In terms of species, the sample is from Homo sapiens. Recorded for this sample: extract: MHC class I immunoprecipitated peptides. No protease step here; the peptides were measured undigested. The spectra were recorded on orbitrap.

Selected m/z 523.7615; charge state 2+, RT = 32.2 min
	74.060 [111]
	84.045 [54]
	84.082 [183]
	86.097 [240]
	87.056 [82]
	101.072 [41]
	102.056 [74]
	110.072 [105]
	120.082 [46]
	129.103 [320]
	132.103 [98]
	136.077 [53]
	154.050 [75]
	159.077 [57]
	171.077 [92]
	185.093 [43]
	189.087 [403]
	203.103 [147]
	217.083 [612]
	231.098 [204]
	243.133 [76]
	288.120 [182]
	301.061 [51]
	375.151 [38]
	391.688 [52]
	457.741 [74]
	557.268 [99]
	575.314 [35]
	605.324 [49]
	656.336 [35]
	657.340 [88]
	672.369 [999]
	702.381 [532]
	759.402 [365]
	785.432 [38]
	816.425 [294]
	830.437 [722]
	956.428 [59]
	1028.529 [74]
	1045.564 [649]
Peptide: SEASPSREAI (0.99)
Modified residues: none; Calculated mass: 1045.5040 Da; Matched intensity: 52%; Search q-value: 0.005; From protein: Chromatin assembly factor 1 subunit A (CHAF1A, Q13111); Species: Homo sapiens; Neutral mass: 1045.508 Da; Order not fixed by the main ion series: S1-E2, S6-A9
Explained peaks: y6 at 672.369, y8 at 830.437, b2 at 217.083, a2 at 189.087, y7 at 759.402, imm L/I at 86.097, b3 at 288.120, y1 at 132.103, imm E at 102.056, int. AS at 159.077, imm E-H2O at 84.045, int. SP at 185.093, b4 at 375.151, y5 at 575.314